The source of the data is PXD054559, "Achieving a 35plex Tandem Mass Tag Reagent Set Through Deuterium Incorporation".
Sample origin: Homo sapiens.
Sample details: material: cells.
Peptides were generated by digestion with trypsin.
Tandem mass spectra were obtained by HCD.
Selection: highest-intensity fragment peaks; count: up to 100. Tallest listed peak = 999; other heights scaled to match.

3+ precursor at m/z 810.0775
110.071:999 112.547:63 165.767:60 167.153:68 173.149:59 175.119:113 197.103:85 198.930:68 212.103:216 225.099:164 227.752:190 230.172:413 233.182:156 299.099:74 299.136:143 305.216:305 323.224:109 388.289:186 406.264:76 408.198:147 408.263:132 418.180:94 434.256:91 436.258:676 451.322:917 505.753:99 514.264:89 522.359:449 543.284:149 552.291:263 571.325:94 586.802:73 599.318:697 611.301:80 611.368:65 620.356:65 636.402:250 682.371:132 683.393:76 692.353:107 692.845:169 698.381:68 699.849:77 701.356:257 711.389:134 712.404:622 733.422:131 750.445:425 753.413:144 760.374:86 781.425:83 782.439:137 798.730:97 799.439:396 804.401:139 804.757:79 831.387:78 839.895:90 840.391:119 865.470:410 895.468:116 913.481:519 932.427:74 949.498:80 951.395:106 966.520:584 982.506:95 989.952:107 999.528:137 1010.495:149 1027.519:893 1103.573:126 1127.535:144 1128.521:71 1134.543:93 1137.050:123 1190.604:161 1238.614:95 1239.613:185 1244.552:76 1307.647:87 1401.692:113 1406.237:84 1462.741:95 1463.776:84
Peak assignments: y1+ +K[TMTpro] 451.322, y2+ +A 522.359, y3+ +N 636.402, y4+ +N 750.445, y5+ +D 865.470, y6+ +T 966.520, y7+ +H 1103.573, y7++ 552.291, y8+ +S 1190.604, y10+ +PN 1401.692, y10++ 701.356, b1+ +[TMTpro]-M 436.258, b2+ +Y 599.318, b3+ +L 712.404, b4+ +S 799.439, b5+ +N 913.481, b6+ +N 1027.519, b8+ +PN 1238.614, b12++ 839.895, y4-NH3+ 733.422, y6-NH3+ 949.498, y7-H2O++ 543.284, y8-H2O++ 586.802, y10-H2O++ 692.353, y10-NH3++ 692.845, b4-H2O+ 781.425, b5-H2O+ 895.468, b6-NH3+ 1010.495, b9-H2O+ 1307.647, b12-NH3++ 831.387, a1+ 408.263, a2+ 571.325, a6+ 999.528, parent-NH3+++ 804.401, internal SH-CO 197.103, internal NP 212.103, internal SH 225.099, internal PNS 299.136, imm. H 110.071, tag ion 305.216, b12++ 13C 840.391
Rank 1: [TMTpro]-MYLSNNPNSHTDNNAK[TMTpro]
Probability correct: 99%
Mods: a TMTpro tag on the N-terminus and a TMTpro tag on K16
Chemical formula: C90[13C]14H164N26[15N]4O34S
Intensity explained: 71%
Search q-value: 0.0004
From protein: Transcription factor AP-2-alpha (TFAP2A, P05549)
Location: 412-427
Neutral mass: 2427.211 Da